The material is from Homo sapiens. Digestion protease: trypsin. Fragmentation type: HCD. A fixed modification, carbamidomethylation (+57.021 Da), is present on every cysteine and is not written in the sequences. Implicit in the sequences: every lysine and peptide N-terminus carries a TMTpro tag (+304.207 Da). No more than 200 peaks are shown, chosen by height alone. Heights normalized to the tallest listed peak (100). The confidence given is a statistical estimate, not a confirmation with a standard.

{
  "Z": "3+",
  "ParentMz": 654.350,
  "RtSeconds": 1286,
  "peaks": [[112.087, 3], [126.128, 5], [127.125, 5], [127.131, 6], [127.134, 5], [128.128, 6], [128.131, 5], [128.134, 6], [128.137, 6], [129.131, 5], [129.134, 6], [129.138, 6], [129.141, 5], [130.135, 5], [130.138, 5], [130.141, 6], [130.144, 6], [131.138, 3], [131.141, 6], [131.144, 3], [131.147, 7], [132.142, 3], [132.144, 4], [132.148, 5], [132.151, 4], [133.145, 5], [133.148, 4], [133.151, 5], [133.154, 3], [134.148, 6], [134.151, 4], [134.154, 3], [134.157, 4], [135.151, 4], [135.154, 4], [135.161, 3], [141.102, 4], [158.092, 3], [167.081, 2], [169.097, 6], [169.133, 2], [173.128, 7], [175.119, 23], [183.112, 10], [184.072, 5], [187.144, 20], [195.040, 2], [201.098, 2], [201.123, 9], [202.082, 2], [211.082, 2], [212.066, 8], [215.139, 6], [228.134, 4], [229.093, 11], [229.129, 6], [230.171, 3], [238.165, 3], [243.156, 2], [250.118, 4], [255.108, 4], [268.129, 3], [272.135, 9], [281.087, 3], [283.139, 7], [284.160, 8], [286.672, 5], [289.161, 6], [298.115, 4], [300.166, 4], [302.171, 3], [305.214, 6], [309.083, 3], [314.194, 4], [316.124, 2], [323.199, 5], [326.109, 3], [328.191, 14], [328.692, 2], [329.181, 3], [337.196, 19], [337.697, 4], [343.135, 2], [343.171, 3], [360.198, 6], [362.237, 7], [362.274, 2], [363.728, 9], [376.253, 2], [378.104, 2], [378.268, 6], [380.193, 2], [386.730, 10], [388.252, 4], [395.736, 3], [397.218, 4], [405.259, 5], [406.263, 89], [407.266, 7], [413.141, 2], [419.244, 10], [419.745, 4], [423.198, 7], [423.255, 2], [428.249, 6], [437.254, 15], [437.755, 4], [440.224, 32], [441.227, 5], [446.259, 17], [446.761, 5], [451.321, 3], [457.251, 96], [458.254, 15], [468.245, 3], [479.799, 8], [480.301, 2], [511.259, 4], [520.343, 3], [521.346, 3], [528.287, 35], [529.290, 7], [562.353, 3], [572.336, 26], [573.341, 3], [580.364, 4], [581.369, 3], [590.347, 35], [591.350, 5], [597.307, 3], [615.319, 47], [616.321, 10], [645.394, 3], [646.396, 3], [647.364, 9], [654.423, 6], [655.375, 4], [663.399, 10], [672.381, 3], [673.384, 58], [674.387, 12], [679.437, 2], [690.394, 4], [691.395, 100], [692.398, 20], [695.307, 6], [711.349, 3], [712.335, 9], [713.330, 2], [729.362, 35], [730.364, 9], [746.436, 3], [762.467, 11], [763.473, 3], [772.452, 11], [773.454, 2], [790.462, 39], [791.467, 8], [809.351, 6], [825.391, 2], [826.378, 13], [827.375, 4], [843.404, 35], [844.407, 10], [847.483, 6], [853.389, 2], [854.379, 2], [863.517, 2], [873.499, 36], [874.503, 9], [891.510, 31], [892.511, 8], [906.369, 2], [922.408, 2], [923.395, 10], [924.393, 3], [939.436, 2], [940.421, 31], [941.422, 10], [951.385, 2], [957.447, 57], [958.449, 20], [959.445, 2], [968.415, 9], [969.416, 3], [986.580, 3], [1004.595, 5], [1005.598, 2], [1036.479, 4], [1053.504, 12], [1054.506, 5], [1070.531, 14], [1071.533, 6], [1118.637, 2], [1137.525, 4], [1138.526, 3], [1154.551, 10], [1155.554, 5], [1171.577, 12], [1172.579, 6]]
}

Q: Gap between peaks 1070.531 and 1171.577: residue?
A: Gap 101.046: threonine (T), residue mass 101.048.

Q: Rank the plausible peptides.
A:
* TPSTVTLNNNSAPANR [firm, 99%]

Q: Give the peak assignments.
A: 112.09 = imm R-NH3, 126.13 = tag reporter, 127.13 = tag reporter, 127.13 = tag reporter, 127.13 = tag reporter, 128.13 = tag reporter, 128.13 = tag reporter, 128.13 = tag reporter, 128.14 = tag reporter, 129.13 = tag reporter, 129.13 = tag reporter, 129.14 = tag reporter, 129.14 = tag reporter, 130.14 = tag reporter, 130.14 = tag reporter, 130.14 = tag reporter, 130.14 = tag reporter, 131.14 = tag reporter, 131.14 = tag reporter, 131.14 = tag reporter, 131.15 = tag reporter, 132.14 = tag reporter, 132.14 = tag reporter, 132.15 = tag reporter, 132.15 = tag reporter, 133.15 = tag reporter, 133.15 = tag reporter, 133.15 = tag reporter, 133.15 = tag reporter, 134.15 = tag reporter, 134.15 = tag reporter, 134.15 = tag reporter, 134.16 = tag reporter, 135.15 = tag reporter, 135.15 = tag reporter, 135.16 = tag reporter, 141.10 = int AP-CO, 158.09 = y1-NH3, 169.10 = int AP, 173.13 = int TV-CO, 175.12 = y1, 183.11 = int TV-H2O, 184.07 = int NS-H2O, 187.14 = int TL-CO, 201.10 = int NN-CO, 201.12 = int TV, 202.08 = int NS, 215.14 = int TL, 228.13 = int LN, 229.09 = int NN, 229.13 = y4++, 272.14 = y2-NH3, 283.14 = int PAN, 284.16 = int TVT-H2O, 289.16 = y2, 298.12 = int NNS-H2O, 302.17 = int TVT, 305.21 = intact tag, 316.12 = int NNS, 329.18 = int TLN, 343.14 = int NNN, 343.17 = y3-NH3, 360.20 = y3, 378.27 = a1, 406.26 = b1, 407.27 = b1 isotope, 428.25 = int VTLN, 440.22 = y4-NH3, 441.23 = y4-NH3 isotope, 457.25 = y4, 458.25 = y4 isotope, 511.26 = y5-NH3, 528.29 = y5, 529.29 = y5 isotope, 562.35 = a3, 572.34 = b3-H2O, 573.34 = b3-H2O isotope, 590.35 = b3, 591.35 = b3 isotope, 597.31 = y6-H2O, 615.32 = y6, 616.32 = y6 isotope, 663.40 = a4, 673.38 = b4-H2O, 674.39 = b4-H2O isotope, 691.40 = b4, 692.40 = b4 isotope, 711.35 = y7-H2O, 712.34 = y7-NH3, 729.36 = y7, 730.36 = y7 isotope, 762.47 = a5, 763.47 = a5 isotope, 772.45 = b5-H2O, 773.45 = b5-H2O isotope, 790.46 = b5, 791.47 = b5 isotope, 825.39 = y8-H2O, 826.38 = y8-NH3, 827.38 = y8-NH3 isotope, 843.40 = y8, 844.41 = y8 isotope, 863.52 = a6, 873.50 = b6-H2O, 874.50 = b6-H2O isotope, 891.51 = b6, 892.51 = b6 isotope, 939.44 = y9-H2O, 940.42 = y9-NH3, 941.42 = y9-NH3 isotope, 957.45 = y9, 958.45 = y9 isotope, 959.45 = y9 2nd isotope, 986.58 = b7-H2O, 1004.60 = b7, 1005.60 = b7 isotope, 1053.50 = y10-NH3, 1054.51 = y10-NH3 isotope, 1070.53 = y10, 1071.53 = y10 isotope, 1118.64 = b8, 1154.55 = y11-NH3, 1155.55 = y11-NH3 isotope, 1171.58 = y11, 1172.58 = y11 isotope

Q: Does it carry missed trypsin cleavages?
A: Count: 0.

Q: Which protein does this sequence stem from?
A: Kinase D-interacting substrate of 220 kDa (KIDINS220, Q9ULH0), residues 1679 to 1694.

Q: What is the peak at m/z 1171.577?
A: m/z 1171.577 is assigned as y11, that is, the last 11 residues (TLNNNSAPANR), charge 1+.

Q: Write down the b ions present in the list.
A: b1, b3, b4, b5, b6, b7 and b8.